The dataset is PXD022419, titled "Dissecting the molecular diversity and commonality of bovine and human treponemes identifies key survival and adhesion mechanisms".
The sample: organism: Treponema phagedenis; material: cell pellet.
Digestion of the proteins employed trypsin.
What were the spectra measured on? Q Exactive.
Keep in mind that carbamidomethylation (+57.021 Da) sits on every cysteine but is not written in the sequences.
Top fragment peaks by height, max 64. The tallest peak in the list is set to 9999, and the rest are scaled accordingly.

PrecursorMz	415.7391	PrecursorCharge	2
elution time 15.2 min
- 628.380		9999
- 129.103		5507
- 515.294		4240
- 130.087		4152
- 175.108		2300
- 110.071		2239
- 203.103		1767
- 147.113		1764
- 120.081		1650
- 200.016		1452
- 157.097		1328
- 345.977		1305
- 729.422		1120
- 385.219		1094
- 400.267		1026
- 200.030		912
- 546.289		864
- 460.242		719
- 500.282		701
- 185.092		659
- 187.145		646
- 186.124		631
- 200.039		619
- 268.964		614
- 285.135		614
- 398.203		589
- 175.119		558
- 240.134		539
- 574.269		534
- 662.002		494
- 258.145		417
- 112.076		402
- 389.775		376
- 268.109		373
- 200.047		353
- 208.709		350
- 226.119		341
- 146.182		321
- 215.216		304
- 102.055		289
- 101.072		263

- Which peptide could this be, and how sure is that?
  TTIDRPK, firm, 99%

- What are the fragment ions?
  m/z 129.103: y1-H2O
m/z 130.087: y1-NH3
m/z 147.113: y1
m/z 175.108: a2
m/z 185.092: b2-H2O
m/z 203.103: b2
m/z 385.219: int(IDR)
m/z 400.267: y3
m/z 515.294: y4
m/z 628.380: y5
m/z 729.422: y6

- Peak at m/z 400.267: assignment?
  For m/z 400.267, the assignment is y3: the last 3 residues (RPK), charge 1+.

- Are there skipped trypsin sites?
  None present.